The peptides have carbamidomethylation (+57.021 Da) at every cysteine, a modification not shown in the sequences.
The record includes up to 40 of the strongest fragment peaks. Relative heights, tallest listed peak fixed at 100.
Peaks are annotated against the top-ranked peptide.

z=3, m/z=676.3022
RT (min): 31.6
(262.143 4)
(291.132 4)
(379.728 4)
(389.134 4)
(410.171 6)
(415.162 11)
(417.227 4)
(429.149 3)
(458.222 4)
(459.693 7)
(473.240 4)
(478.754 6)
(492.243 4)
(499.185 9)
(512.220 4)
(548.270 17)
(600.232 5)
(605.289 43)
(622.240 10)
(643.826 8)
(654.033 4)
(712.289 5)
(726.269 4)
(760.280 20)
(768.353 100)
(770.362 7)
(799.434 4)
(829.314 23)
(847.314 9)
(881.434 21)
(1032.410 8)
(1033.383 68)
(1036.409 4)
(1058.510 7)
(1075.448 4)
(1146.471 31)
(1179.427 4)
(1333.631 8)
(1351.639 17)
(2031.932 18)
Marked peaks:
768.353 y7
1033.383 b10
605.289 y6
1146.471 b11
829.314 b8-H2O
881.434 y8
760.280 b7
548.270 y5
415.162 b8-H2O^2
847.314 b8
473.240 y4-H2O
Best candidate: HSEGSFDSADLIYGGDTQK
Reliability: 90%
Mods: none | Precursor error: -3.4 ppm | Intensity explained: 66% | Specificity: one end was not made by the enzyme | Order taken from the database: H1-D7, A9-D10, G15-K19

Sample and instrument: Sample: Flavobacterium johnsoniae. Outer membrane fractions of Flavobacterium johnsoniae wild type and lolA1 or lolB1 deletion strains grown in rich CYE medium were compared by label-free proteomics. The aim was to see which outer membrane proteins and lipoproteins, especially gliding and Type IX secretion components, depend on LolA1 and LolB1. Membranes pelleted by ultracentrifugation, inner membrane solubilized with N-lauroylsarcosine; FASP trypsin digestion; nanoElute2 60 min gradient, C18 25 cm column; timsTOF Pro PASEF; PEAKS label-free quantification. The peptides result from digestion with trypsin. The instrument was timsTOF Pro.